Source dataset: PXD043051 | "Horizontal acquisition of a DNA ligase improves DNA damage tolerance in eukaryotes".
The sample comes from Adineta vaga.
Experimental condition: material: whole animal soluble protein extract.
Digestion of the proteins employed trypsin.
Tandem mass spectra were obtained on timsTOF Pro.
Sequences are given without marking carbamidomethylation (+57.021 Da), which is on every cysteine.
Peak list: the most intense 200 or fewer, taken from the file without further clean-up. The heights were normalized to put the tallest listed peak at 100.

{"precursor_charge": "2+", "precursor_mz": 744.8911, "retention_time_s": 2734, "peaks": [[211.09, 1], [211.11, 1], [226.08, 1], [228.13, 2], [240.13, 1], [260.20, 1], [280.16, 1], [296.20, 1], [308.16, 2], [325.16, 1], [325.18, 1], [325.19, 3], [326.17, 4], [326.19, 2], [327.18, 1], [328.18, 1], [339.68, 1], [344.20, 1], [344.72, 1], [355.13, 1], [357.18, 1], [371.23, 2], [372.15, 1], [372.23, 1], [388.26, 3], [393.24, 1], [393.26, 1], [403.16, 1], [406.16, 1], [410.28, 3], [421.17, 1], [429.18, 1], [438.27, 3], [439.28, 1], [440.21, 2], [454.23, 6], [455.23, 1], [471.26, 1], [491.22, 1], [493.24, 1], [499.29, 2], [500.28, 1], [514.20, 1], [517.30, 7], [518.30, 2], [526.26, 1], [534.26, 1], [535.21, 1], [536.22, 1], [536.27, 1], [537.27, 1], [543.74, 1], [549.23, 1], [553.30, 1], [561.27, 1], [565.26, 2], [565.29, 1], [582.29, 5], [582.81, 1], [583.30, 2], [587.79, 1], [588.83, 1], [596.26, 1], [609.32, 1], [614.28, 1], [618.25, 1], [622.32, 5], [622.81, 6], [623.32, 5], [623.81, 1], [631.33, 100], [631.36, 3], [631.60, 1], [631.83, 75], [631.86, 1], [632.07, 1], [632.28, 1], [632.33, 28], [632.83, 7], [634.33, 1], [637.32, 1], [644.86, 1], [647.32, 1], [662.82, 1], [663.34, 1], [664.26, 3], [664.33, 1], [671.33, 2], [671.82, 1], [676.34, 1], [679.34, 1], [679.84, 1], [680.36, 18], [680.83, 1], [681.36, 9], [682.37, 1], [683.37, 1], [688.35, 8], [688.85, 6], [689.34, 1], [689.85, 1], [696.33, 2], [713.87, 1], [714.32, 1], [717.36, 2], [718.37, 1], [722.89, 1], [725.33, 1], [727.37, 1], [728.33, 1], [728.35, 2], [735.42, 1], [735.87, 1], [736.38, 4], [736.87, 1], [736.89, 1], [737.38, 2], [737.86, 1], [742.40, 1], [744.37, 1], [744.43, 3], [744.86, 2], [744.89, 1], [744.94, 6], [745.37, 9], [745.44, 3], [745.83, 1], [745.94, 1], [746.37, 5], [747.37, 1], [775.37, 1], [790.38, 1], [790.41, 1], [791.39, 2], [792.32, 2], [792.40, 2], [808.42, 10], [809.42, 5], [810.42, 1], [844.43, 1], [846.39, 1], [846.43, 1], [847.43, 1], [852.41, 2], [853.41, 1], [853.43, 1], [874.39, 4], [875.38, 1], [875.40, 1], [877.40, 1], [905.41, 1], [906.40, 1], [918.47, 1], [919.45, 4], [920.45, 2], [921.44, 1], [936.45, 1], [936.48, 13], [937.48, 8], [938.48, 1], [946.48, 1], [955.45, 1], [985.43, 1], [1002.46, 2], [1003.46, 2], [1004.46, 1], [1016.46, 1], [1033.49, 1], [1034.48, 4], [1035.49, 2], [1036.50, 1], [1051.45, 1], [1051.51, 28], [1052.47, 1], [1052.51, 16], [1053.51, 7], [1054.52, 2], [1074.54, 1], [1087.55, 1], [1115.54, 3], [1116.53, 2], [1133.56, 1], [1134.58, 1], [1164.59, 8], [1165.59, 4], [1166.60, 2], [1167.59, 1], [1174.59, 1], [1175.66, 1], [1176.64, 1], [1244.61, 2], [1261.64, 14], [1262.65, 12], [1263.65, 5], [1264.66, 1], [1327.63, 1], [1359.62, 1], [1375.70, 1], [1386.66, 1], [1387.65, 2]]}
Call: none found